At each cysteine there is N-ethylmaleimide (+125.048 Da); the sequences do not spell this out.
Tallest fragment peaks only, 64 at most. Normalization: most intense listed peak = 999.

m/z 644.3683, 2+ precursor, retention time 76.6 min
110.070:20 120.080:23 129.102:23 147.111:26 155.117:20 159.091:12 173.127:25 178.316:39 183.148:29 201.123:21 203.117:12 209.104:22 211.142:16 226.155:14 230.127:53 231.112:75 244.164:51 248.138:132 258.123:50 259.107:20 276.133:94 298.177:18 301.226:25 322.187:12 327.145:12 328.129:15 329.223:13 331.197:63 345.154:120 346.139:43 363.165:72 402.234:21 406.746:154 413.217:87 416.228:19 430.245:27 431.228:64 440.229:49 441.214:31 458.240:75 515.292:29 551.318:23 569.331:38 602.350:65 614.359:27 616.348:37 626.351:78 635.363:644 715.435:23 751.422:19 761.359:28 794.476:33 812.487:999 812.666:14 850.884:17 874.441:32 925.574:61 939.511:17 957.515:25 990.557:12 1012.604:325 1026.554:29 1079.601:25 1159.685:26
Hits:
#1 QFSLPLSLASPK [low, 50%]
#2 QFSIPLSLASPK [low, 50%]
I/L variants: identical fragment masses.
Fragment matches (best match): 147.11 = y(1)+ | 244.16 = y(2)+ | 331.20 = y(3)+ | 402.23 = y(4)+ | 602.35 = y(6)+ | 715.44 = y(7)+ | 812.49 = y(8)+ | 406.75 = y(8)++ | 925.57 = y(9)+ | 1012.60 = y(10)+ | 276.13 = b(2)+ | 363.17 = b(3)+ | 129.10 = y(1)-H2O+ | 226.16 = y(2)-H2O+ | 794.48 = y(8)-H2O+ | 258.12 = b(2)-H2O+ | 259.11 = b(2)-NH3+ | 345.15 = b(3)-H2O+ | 346.14 = b(3)-NH3+ | 458.24 = b(4)-H2O+ | 1026.55 = b(10)-H2O+ | 248.14 = a(2)+ | 635.36 = parent-H2O++ | 173.13 = internal-SL-CO | 183.15 = internal-LP-CO | 201.12 = internal-SL | 211.14 = internal-LP | 298.18 = internal-SLP | 569.33 = internal-PLSLAS | 120.08 = imm(F)

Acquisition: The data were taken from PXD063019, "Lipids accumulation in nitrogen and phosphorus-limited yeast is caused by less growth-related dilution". Species in the dataset: Yarrowia lipolytica and Rhodotorula toruloides. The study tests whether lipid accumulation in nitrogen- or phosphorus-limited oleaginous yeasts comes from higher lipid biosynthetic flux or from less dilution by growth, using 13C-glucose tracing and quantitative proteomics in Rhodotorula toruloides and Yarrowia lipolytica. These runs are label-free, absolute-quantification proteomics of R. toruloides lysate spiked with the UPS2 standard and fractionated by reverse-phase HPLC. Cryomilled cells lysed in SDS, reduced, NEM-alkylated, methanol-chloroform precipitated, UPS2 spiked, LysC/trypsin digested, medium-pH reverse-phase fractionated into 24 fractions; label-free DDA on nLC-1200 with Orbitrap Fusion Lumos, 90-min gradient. Experimental condition: strain: IFO0880; material: cells; method: label-free data-dependent acquisition, Orbitrap Fusion Lumos. Digestion was done with trypsin. Fragmentation by HCD.